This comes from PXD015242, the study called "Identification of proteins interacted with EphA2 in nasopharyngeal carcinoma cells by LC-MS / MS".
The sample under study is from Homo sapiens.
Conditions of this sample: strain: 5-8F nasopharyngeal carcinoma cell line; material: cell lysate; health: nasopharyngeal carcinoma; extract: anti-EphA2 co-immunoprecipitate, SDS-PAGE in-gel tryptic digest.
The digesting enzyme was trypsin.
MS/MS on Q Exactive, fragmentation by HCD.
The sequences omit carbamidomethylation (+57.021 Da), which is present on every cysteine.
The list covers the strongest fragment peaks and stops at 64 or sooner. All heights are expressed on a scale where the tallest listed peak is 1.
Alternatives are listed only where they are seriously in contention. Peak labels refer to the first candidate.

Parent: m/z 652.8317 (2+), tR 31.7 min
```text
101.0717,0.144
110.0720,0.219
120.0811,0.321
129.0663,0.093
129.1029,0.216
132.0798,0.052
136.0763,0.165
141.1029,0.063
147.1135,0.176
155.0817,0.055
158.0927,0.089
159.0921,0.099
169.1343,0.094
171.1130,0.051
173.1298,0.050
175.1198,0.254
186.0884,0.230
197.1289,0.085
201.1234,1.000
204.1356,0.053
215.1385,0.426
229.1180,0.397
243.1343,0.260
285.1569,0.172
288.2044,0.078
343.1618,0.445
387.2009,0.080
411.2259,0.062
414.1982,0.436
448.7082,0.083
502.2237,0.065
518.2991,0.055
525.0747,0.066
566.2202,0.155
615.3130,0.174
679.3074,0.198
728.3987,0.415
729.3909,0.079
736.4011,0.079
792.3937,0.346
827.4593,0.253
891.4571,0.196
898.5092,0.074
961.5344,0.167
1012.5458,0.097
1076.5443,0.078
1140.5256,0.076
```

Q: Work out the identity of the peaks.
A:
ion	m/z
y1+ +R	175.1198
y4+ +DM[+15.9949]E	566.2202
y5+ +I	679.3074
y6+ +L	792.3937
y7+ +V	891.4571
y9+ +NA	1076.5443
b2+ +DI	229.1180
b3+ +N	343.1618
b4+ +A	414.1982
y1-NH3+	158.0927
y3-CH4SO+	387.2009
y4-CH4SO+	502.2237
y5-CH4SO+	615.3130
y6-CH4SO+	728.3987
y7-CH4SO+	827.4593
y9-CH4SO+	1012.5458
a2+	201.1234
AV internal	171.1130
NA internal	186.0884
NAV internal	285.1569

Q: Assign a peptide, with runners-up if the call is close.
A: DINAVLIDM[+15.9949]ER (99%)